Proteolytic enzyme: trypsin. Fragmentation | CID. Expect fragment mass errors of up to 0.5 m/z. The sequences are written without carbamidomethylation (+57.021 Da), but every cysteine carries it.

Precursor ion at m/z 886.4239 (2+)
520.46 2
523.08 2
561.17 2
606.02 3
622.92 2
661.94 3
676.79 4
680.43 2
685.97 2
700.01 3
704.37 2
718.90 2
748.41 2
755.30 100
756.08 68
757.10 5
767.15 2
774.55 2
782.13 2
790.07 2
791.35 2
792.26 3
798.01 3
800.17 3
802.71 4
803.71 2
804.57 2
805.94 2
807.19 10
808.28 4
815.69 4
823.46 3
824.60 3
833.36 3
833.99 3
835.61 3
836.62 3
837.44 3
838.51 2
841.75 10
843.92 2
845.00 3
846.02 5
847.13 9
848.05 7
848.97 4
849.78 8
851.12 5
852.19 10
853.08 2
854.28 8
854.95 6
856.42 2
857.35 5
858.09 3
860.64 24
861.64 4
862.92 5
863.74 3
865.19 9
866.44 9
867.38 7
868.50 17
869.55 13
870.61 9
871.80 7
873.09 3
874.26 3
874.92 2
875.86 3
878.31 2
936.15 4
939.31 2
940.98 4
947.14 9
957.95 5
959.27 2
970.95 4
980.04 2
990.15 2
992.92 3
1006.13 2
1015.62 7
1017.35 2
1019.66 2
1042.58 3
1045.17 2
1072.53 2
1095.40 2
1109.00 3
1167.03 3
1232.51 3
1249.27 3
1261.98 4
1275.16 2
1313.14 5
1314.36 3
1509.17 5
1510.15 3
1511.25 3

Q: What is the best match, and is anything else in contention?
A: YVPVFGEFFYDFNK - high, 99%

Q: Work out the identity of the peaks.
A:
| m/z | ion |
|---|---|
| 833.36 | y6 |
| 755.30 | y12++ |
| 792.26 | b7 |

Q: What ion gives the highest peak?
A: The identity of the m/z 755.30 peak is y12++: the last 12 residues (PVFGEFFYDFNK), charge 2+.